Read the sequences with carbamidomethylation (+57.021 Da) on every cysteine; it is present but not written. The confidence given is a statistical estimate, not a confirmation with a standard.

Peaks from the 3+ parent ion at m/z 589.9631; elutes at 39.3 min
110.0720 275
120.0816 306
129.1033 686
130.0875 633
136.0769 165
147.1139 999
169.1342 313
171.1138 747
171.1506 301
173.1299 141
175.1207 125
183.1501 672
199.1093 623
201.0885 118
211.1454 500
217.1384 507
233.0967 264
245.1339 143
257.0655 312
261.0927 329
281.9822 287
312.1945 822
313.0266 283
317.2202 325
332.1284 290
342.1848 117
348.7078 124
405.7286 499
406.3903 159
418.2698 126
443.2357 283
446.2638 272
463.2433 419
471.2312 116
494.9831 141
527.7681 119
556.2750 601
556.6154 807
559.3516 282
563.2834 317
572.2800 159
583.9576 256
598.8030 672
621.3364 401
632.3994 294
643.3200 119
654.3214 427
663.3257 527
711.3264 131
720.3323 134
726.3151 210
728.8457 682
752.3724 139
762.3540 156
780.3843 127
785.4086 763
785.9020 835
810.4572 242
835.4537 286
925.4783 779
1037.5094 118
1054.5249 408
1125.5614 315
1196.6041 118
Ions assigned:
m/z 147.1139: y_1
m/z 317.2202: y_3
m/z 446.2638: y_4
m/z 559.3516: y_5
m/z 348.7078: y_6²⁺
m/z 810.4572: y_7
m/z 405.7286: y_7²⁺
m/z 925.4783: y_8
m/z 463.2433: y_8²⁺
m/z 1054.5249: y_9
m/z 527.7681: y_9²⁺
m/z 1125.5614: y_10
m/z 563.2834: y_10²⁺
m/z 1196.6041: y_11
m/z 598.8030: y_11²⁺
m/z 663.3257: y_12²⁺
m/z 728.8457: y_13²⁺
m/z 556.2750: y_15³⁺
m/z 199.1093: b_2
m/z 312.1945: b_3
m/z 443.2357: b_4
m/z 572.2800: b_5
m/z 643.3200: b_6
m/z 129.1033: y_1-H2O
m/z 130.0875: y_1-NH3
m/z 654.3214: y_12-H2O²⁺
m/z 720.3323: y_13-NH3²⁺
m/z 171.1138: a_2
m/z 583.9576: p-H2O³⁺
m/z 183.1501: PL-CO internal
m/z 201.0885: EA internal
m/z 211.1454: PL internal
m/z 217.1384: LM-CO internal
m/z 233.0967: ME-CO internal
m/z 245.1339: LM internal
m/z 261.0927: ME internal
m/z 332.1284: MEA internal
m/z 342.1848: PLM internal
m/z 471.2312: PLME internal
m/z 110.0720: imm. H
Matches: {"TPLMEAAEN[+0.9840]NHLEAVK": "95%", "TPLMEAAENN[+0.9840]HLEAVK": "5%"}
The doubt is over which residue is modified.
Formula: C75H122N20O27S; Calculated mass: 1766.8509 Da; Precursor mass error: +9.4 ppm; Protein's organism: Homo sapiens; Neutral mass: 1766.867 Da; Stretches of unproven order: A14-V15

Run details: The material is from Homo sapiens. Digestion: trypsin. MS2 fragmentation method: HCD.